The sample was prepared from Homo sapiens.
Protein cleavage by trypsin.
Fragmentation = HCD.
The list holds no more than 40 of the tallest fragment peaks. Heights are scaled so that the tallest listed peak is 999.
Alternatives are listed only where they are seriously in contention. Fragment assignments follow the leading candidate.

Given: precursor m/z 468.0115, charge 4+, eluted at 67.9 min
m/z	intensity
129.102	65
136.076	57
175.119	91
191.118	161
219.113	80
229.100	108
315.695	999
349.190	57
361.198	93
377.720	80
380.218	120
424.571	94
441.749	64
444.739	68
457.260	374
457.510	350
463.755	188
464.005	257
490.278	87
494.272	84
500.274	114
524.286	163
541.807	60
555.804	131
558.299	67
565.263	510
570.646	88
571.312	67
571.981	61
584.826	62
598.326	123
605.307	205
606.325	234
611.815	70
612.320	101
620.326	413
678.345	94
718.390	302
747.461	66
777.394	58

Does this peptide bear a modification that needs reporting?
Yep: carbamylation on the N-terminus.

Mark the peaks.
175.119 → y1
361.198 → y2
315.695 → y4 2+
380.218 → y5 2+
444.739 → y6 2+
494.272 → y7 2+
558.299 → y8 2+
424.571 → y9 3+
524.286 → y12 3+
598.326 → b5
377.720 → b6 2+
441.749 → b7 2+
555.804 → b9 2+
620.326 → b10 2+
500.274 → y3-NH3
611.815 → b10-NH3 2+
463.755 → precursor-NH3 4+
464.005 → precursor-NH3 4+ M+1
612.320 → b10-NH3 2+ M+1

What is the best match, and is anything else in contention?
[Carbamyl]-VRGLERQVEELRWR (confidence 99%)

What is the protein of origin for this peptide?
Voltage-gated monoatomic cation channel TMEM109 (TMEM109, Q9BVC6), residues 216 to 229.

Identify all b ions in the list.
b5, b6, b7, b9 and b10.

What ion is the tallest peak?
Peak at m/z 315.695, assigned y4 2+: the last 4 residues (LRWR), charge 2+.

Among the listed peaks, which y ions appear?
y1, y2, y4, y5, y6, y7, y8, y9 and y12.